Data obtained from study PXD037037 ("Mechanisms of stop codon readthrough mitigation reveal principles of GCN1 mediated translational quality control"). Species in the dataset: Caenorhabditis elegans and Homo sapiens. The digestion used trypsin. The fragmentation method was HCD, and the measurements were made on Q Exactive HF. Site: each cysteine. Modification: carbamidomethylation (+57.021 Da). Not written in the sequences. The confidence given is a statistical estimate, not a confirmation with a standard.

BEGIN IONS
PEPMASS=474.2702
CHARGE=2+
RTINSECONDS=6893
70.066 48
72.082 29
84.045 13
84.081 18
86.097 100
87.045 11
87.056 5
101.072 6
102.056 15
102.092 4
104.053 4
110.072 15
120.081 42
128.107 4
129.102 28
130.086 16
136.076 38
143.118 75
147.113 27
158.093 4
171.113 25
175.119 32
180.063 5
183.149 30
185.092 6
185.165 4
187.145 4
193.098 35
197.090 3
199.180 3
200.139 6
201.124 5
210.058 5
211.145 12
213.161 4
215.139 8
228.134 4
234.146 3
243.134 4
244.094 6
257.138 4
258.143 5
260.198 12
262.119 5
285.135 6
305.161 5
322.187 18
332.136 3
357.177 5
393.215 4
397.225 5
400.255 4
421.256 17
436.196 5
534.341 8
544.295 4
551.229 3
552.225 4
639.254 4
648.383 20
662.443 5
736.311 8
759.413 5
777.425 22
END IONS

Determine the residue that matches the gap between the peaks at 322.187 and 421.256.
Gap of 99.069 observed, consistent with residue mass 99.068 for valine (V).

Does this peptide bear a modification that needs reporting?
No.

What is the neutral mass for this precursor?
It is 946.526 Da, since (m/z − 1.00728) × 2 gives that value.

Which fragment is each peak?
175.119 y1, 322.187 y2, 421.256 y3, 534.341 y4, 648.383 y5, 777.425 y6, 171.113 b2, 158.093 y1-NH3, 305.161 y2-NH3, 759.413 y6-H2O, 143.118 a2, 185.165 internal-LV-CO, 200.139 internal-NL-CO, 213.161 internal-LV, 215.139 internal-LE-CO, 228.134 internal-NL, 243.134 internal-LE, 244.094 internal-EN, 357.177 internal-LEN, 72.082 Imm-V, 84.045 Imm-E-H2O, 86.097 Imm-L/I, 87.056 Imm-N, 102.056 Imm-E, 120.081 Imm-F

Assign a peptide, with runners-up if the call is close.
GLENLVFR
How sure: near certain, 99%

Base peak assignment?
Ion: Imm-L/I. m/z: 86.097. Corresponds to the immonium ion of leucine or isoleucine.

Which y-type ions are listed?
y1, y2, y3, y4, y5 and y6.